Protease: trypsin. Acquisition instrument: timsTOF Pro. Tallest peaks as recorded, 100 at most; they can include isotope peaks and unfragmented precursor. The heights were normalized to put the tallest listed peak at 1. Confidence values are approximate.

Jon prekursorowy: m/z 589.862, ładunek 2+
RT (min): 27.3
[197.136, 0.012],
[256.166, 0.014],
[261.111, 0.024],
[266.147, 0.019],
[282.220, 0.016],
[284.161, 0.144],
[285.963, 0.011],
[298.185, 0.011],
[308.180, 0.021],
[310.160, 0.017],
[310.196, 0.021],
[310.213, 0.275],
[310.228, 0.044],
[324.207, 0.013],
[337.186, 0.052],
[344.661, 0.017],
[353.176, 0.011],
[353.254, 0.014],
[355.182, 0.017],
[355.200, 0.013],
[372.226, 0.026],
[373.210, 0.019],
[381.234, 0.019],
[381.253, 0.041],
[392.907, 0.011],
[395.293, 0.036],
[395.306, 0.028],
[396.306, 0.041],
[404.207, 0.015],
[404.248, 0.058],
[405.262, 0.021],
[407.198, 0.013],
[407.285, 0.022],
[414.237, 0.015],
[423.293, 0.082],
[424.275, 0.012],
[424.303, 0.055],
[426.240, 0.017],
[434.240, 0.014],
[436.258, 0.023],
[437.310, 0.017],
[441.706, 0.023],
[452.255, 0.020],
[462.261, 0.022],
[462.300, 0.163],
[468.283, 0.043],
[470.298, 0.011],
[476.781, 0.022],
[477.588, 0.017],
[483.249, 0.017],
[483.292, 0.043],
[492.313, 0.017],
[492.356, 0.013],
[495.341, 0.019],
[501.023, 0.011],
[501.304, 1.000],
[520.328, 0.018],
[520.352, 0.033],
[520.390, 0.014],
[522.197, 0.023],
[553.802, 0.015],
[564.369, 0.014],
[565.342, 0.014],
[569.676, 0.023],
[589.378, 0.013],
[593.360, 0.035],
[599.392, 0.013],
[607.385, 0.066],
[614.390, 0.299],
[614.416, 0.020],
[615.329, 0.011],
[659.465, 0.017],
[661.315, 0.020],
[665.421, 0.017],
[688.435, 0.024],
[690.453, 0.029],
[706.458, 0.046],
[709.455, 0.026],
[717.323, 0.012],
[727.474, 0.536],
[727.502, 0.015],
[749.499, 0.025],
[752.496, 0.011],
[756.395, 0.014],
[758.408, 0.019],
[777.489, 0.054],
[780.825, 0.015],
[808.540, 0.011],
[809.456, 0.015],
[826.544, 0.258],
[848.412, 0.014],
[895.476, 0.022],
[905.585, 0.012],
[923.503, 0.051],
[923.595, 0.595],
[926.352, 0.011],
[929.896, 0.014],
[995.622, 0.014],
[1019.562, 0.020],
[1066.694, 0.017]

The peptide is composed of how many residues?
Its length is 12 residues.

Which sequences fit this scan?
[+42.0106]-AAAPVIIPSVAK 0.99

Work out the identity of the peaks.
| m/z | ion |
|---|---|
| 404.248 | y4 |
| 501.304 | y5 |
| 614.390 | y6 |
| 727.474 | y7 |
| 826.544 | y8 |
| 923.595 | y9 |
| 462.300 | y9++ |
| 353.176 | b4 |
| 452.255 | b5 |
| 565.342 | b6 |
| 483.292 | y5-H2O |
| 709.455 | y7-H2O |
| 808.540 | y8-H2O |
| 405.262 | y8-NH3++ |
| 905.585 | y9-H2O |
| 434.240 | b5-H2O |
| 284.161 | PSV internal |
| 310.213 | PVI internal |
| 355.200 | PSVA internal |
| 381.253 | APVI internal |
| 520.352 | PVIIP internal |
| 607.385 | PVIIPS internal |

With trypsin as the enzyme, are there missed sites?
Zero.

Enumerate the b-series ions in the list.
b4, b5 and b6.

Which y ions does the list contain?
y4, y5, y6, y7, y8 and y9.

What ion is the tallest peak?
m/z 501.304 is assigned as y5, that is, the last 5 residues (PSVAK), charge 1+.